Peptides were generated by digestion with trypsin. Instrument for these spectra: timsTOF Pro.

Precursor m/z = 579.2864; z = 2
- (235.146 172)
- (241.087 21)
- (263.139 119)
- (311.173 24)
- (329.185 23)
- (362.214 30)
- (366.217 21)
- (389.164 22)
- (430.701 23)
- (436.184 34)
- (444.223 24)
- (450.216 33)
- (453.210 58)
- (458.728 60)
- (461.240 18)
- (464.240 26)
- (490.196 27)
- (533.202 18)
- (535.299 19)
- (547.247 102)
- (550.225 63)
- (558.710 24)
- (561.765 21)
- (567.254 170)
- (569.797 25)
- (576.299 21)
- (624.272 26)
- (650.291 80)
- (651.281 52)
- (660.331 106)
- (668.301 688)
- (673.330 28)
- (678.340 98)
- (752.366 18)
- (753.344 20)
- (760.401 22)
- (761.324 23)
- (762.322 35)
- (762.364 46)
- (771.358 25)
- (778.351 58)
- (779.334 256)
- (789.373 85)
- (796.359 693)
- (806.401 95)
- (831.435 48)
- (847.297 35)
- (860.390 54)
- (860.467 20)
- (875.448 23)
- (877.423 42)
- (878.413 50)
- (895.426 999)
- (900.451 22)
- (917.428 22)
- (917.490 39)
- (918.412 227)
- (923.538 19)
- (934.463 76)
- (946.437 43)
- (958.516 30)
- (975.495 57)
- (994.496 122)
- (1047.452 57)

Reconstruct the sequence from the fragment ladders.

The precursor, m/z 579.2864 with charge state 2+, has neutral mass 1156.558 Da.

y series, reading in from the C-terminus, initial value water plus a proton (19.018):
y 453.210: +434.192 = an unread stretch
y 567.254: +114.044 = N
y 668.301: +101.047 = T
y 796.359: +128.058 = Q
y 895.426: +99.067 = V
y 994.496: +99.070 = V
Step from the last y ion to MH+: 163.07 = Y

Result: YVVQTN{434.192}, incomplete where a mass is shown.

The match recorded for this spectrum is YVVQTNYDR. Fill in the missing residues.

434.192: YDR, 434.191 by calculation
Total: 1156.551 Da calculated, 1156.558 Da from the precursor.

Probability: 99%
Fragment annotation: y(3) = 453.210 | y(4) = 567.254 | y(5) = 668.301 | y(6) = 796.359 | y(7) = 895.426 | y(8) = 994.496 | b(2) = 263.139 | y(3)-NH3 = 436.184 | y(4)-NH3 = 550.225 | y(5)-H2O = 650.291 | y(5)-NH3 = 651.281 | y(6)-H2O = 778.351 | y(6)-NH3 = 779.334 | y(7)-H2O = 877.423 | a(2) = 235.146 | int. VQT-H2O = 311.173 | int. VQT = 329.185